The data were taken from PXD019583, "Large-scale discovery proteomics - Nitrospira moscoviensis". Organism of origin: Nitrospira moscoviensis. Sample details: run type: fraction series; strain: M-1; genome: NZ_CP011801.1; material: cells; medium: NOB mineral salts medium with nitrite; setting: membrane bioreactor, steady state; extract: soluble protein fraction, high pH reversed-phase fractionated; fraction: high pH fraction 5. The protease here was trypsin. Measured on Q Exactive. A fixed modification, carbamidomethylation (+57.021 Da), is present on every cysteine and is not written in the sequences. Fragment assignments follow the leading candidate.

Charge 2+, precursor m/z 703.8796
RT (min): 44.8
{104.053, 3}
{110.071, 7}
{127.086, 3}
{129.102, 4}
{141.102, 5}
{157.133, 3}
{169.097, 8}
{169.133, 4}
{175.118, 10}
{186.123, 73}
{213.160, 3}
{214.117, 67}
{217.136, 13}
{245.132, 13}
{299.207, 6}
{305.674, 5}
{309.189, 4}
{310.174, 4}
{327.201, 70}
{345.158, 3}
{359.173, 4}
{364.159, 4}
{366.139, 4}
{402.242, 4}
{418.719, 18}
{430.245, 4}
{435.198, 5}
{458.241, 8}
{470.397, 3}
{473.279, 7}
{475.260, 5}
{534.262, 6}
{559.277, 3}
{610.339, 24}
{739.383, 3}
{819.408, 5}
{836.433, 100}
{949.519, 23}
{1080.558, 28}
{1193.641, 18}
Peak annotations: {"175.118": "y1", "402.242": "y3", "473.279": "y4", "610.339": "y5", "739.383": "y6", "836.433": "y7", "418.719": "y7(2+)", "949.519": "y8", "475.260": "y8(2+)", "1080.558": "y9", "1193.641": "y10", "214.117": "b2", "327.201": "b3", "458.241": "b4", "819.408": "y7-NH3", "309.189": "b3-H2O", "310.174": "b3-NH3", "186.123": "a2", "299.207": "a3", "430.245": "a4", "213.160": "internal VL", "217.136": "internal LM-CO", "245.132": "internal LM", "364.159": "internal PEH", "435.198": "internal PEHA", "534.262": "internal PEHAV", "104.053": "immonium M", "110.071": "immonium H"}
Interpretation: NVLMLPEHAVQR [very high]
PTMs: none; Monoisotopic mass: 1405.7500 Da; Precursor error: -3.8 ppm; Explained intensity: 92%; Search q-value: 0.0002; Residues whose order the peaks leave open: N1-V2, V10-Q11